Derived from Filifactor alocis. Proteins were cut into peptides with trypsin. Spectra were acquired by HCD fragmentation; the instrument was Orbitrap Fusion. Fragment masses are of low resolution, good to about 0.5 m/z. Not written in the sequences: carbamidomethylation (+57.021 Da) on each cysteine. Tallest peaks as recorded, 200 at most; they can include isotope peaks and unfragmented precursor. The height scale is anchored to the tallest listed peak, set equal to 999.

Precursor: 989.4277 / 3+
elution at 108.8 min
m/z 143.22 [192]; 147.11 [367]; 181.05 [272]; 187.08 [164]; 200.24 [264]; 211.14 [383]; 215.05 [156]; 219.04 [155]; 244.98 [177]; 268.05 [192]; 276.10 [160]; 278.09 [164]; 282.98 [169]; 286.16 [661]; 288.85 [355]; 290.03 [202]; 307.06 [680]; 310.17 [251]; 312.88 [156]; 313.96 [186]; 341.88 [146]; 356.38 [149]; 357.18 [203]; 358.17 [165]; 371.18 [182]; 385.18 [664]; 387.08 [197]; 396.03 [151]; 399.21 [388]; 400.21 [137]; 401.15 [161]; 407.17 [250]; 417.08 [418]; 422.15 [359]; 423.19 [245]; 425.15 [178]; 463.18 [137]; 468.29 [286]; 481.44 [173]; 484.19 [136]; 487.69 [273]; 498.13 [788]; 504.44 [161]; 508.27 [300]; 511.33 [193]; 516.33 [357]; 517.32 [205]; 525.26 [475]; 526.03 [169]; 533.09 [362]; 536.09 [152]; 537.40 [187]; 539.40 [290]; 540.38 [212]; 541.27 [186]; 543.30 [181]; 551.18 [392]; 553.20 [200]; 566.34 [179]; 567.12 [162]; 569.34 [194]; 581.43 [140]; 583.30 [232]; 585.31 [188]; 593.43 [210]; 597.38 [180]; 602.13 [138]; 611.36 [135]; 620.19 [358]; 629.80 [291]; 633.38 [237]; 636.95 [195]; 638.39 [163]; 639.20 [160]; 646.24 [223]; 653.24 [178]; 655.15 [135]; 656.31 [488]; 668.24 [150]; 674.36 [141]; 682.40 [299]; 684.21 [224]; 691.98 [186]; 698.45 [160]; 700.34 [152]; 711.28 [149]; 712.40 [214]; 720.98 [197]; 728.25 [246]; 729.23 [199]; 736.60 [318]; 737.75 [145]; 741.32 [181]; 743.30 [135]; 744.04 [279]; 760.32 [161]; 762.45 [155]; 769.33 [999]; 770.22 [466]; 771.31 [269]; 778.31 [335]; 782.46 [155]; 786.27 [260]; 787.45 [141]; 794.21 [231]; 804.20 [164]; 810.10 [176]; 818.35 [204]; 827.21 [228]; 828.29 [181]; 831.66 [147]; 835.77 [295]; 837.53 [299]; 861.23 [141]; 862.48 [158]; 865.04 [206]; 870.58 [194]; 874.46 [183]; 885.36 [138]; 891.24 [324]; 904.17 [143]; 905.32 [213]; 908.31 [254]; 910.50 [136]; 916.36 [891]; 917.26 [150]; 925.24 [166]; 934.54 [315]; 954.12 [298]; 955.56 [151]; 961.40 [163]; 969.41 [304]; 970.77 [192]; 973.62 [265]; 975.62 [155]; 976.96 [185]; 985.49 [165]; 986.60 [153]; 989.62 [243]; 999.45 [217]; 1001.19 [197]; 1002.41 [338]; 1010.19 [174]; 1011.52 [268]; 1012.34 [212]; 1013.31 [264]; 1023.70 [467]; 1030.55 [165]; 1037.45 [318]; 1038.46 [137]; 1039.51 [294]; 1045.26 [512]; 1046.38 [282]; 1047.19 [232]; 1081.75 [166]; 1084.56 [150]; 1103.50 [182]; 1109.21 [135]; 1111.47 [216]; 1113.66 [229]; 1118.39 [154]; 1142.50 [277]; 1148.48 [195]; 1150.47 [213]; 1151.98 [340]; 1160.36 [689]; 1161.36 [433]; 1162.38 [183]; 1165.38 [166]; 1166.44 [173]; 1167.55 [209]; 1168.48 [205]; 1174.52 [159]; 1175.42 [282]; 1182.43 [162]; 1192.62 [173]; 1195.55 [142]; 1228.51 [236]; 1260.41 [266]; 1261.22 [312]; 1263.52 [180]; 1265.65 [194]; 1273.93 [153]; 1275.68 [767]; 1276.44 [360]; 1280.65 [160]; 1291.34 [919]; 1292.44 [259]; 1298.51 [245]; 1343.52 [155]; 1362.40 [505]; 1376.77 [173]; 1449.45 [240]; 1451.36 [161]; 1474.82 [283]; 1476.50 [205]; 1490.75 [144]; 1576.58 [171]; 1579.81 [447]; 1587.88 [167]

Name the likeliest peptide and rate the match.
VADVLSALEDFDIESAMDEFSMEDCK [0.99]

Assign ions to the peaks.
- 147.11: y(1)
- 286.16: b(3)
- 307.06: y(2)
- 385.18: b(4)
- 422.15: y(3)
- 498.13: b(5)
- 551.18: y(4)
- 585.31: b(6)
- 656.31: b(7)
- 769.33: y(6) or b(8)
- 904.17: b(17)^2+ or y(15)^2+
- 916.36: y(7)
- 917.26: y(7) 13C
- 961.40: b(18)^2+
- 1013.31: b(10)
- 1045.26: y(8)
- 1046.38: y(8) 13C
- 1160.36: y(9)
- 1161.36: y(9) 13C
- 1275.68: b(12)
- 1291.34: y(10)
- 1292.44: y(10) 13C
- 1362.40: y(11)
- 1449.45: y(12)

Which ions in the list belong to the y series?
y1, y2, y3, y4, y7, y8, y9, y10, y11 and y12.

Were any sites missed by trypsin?
Missed sites: 0.